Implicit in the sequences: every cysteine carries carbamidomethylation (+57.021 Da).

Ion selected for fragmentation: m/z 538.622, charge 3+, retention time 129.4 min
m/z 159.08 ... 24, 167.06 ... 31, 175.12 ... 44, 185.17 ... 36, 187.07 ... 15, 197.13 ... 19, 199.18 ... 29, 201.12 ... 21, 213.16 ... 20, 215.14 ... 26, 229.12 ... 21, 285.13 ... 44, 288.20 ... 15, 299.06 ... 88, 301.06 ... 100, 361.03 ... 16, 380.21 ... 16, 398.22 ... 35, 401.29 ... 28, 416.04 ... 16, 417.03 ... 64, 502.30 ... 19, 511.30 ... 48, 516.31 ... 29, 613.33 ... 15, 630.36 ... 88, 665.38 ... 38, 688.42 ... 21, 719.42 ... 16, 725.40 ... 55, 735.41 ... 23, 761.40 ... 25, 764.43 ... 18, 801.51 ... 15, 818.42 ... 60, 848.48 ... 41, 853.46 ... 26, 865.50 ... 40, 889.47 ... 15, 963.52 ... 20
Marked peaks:
* 630.36 = y5
* 818.42 = y7
* 725.40 = b6
* 511.30 = b4
* 285.13 = b2
* 175.12 = y1
* 185.17 = internal-IV-CO
* 398.22 = b3
* 516.31 = y4
* 401.29 = y3
* 853.46 = b8
* 761.40 = y6
* 159.08 = internal-DA-CO
* 229.12 = internal-DL
* 201.12 = internal-DL-CO
* 213.16 = internal-IV
* 380.21 = b3-H2O
* 613.33 = y5-NH3
* 288.20 = y2
* 187.07 = internal-DA
Suggested sequence: HFIIVDAGMNDLIR (0.99)
Molecular formula: C72H116N20O20S | Explained intensity: 50% | Cleavages seen: 11 of 13 | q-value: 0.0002 | Source protein: Diaminopimelate decarboxylase (lysA, O67262) | Location: 305-318 | Taxon: Aquifex aeolicus | Precursor neutral mass: 1612.844 Da

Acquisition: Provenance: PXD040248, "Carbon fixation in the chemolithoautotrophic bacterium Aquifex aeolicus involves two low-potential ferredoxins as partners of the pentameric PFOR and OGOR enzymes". Sample: Aquifex aeolicus. Experimental condition: strain: VF5; material: cells; medium: SME mineral medium with thiosulfate under H2/CO2; time: late exponential phase; extract: total protein extract (5% SDS), S-Trap digestion. Proteolytic enzyme: trypsin. The mass spectrometer used was Q Exactive, with HCD as the fragmentation method.